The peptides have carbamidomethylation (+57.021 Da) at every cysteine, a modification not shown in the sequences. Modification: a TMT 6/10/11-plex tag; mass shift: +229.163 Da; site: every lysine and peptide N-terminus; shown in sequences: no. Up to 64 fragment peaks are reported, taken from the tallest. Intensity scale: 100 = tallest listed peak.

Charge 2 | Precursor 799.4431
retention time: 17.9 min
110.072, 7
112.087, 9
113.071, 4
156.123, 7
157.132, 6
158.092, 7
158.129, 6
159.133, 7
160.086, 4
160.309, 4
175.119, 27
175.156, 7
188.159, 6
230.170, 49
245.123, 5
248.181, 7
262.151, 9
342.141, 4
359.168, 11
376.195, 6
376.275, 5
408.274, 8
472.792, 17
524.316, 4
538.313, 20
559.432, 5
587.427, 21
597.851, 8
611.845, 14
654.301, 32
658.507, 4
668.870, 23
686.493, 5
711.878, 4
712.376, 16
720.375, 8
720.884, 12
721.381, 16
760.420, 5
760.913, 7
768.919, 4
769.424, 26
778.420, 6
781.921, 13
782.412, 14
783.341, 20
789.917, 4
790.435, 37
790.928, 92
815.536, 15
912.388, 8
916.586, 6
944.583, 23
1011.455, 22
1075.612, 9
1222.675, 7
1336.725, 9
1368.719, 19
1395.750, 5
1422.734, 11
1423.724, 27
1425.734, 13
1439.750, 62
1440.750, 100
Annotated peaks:
mz,ion
112.087,R-17 immonium
158.092,y1-17
175.119,y1
230.170,whole tag
245.123,y2-17
262.151,y2
359.168,y3-17
376.195,y3
472.792,b4(2+)
538.313,b5(2+)
559.432,a1
587.427,b1
611.845,b6(2+)
654.301,y5
658.507,a2
668.870,b7(2+)
686.493,b2
712.376,b8(2+)
783.341,y6
790.435,p-18(2+)
790.928,p-17(2+)
815.536,b3
912.388,y7
916.586,a4
944.583,b4
1011.455,y8
1075.612,b5
1222.675,b6
1336.725,b7
Possible peptides:
1) KVEEMFNSR: confident
Share of listed intensity explained: 54% | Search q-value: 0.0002 | Taxon: Gallus gallus | Order taken from the database: none

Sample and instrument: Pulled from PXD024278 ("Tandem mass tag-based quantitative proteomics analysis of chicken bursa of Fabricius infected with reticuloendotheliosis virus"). The biological material was derived from Gallus gallus. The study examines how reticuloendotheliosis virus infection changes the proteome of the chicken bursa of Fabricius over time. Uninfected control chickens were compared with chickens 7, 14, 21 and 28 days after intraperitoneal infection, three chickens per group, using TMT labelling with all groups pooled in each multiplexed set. Sample details: strain: specific-pathogen-free chicken; material: bursa of Fabricius; fraction: 5. The proteins were cleaved with trypsin. Precursors were fragmented using HCD; instrument: Q Exactive Plus.